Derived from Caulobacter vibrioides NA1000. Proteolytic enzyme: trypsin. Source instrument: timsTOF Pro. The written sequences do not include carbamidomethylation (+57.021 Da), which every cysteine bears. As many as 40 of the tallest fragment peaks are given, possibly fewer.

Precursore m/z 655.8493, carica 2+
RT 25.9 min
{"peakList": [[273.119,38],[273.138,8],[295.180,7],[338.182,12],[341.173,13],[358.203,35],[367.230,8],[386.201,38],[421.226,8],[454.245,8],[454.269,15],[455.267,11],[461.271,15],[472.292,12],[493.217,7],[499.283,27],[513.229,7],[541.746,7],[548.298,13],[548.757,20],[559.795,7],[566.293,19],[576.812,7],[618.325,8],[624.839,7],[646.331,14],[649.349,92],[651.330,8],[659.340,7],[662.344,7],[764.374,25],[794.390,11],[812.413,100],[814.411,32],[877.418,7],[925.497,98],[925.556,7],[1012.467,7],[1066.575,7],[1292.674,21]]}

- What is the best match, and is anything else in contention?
  GTNIIYTSSVAGK (0.99)

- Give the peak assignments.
  273.119 b3 | 386.201 b4 | 454.245 y9-18^2 | 461.271 y5 | 499.283 b5 | 548.298 y6 | 576.812 y11^2 | 618.325 y12-18^2 | 649.349 y7 | 662.344 b6 | 794.390 y8-18 | 812.413 y8 | 925.497 y9

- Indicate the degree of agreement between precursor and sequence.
  The computed m/z is 655.8512; the error is therefore -2.8 ppm.